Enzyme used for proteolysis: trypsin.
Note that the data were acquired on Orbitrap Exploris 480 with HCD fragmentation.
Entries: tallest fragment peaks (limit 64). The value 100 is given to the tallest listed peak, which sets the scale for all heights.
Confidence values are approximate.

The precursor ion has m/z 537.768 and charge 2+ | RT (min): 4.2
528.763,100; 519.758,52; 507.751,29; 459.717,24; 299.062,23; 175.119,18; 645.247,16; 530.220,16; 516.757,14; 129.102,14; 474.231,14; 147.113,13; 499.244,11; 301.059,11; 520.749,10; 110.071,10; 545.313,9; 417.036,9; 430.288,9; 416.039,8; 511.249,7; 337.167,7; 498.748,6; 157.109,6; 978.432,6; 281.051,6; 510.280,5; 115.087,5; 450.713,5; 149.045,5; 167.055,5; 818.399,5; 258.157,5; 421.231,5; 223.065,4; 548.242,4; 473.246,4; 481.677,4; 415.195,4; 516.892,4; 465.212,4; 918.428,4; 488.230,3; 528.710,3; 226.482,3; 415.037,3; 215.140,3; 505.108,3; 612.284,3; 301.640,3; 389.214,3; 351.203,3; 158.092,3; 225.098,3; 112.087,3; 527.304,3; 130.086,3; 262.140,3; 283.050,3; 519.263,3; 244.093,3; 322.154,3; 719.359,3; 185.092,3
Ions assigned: y1 +R 175.12, y3 +RV 430.29, y4 +D 545.31, y7 +EED 918.43, y7++ 459.72, b3 +REE 415.20, b4 +D 530.22, b5 +D 645.25, b7++ +RV 450.71, y1-H2O 157.11, y1-NH3 158.09, y4-H2O 527.30, a2 258.16, p-H2O++ 528.76, R-NH3 immonium 112.09
Likeliest peptide: REEDDRVR (98%)
Elemental formula: C41H71N17O17; Share of listed intensity explained: 38%; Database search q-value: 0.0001